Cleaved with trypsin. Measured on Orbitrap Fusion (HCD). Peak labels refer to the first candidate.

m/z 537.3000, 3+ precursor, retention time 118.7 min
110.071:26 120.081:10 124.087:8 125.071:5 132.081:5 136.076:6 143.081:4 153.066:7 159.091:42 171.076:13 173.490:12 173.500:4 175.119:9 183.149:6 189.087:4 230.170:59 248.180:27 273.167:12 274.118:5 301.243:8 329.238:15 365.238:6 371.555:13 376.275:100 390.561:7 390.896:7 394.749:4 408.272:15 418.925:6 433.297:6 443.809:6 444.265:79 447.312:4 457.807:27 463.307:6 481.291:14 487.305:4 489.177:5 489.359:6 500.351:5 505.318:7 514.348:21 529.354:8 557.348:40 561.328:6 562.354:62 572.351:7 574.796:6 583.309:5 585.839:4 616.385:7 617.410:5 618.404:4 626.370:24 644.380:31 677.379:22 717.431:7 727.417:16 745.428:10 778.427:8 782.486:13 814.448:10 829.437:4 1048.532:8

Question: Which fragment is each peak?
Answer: y1 = 376.275; b2 = 444.265; y2 = 562.354; cleaved tag = 230.170; W immonium = 159.091; b3 = 557.348; b4 = 644.380; b4-H2O = 626.370; y3 = 677.379; b5-H2O = 727.417; b1 = 329.238; internal ST-H2O = 171.076; y2-NH3²⁺ = 273.167; b6-H2O = 814.448; b5 = 745.428; y4 = 778.427; a1 = 301.243; a3 = 529.354; b8 = 1048.532; a4 = 616.385; a5 = 717.431; internal ST = 189.087

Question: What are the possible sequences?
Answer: (+229.16)-VDLSTSTDWK(+229.16)
Estimated confidence: almost certain

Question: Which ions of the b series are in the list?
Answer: b1, b2, b3, b4, b5 and b8.

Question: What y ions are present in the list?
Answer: y1, y2, y3 and y4.

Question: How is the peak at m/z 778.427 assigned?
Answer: The ion y4 gives the peak at m/z 778.427; it corresponds to the last 4 residues (TDWK), charge 1+.

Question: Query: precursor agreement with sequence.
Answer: The error is +1.0 ppm relative to the theoretical m/z of 537.2994.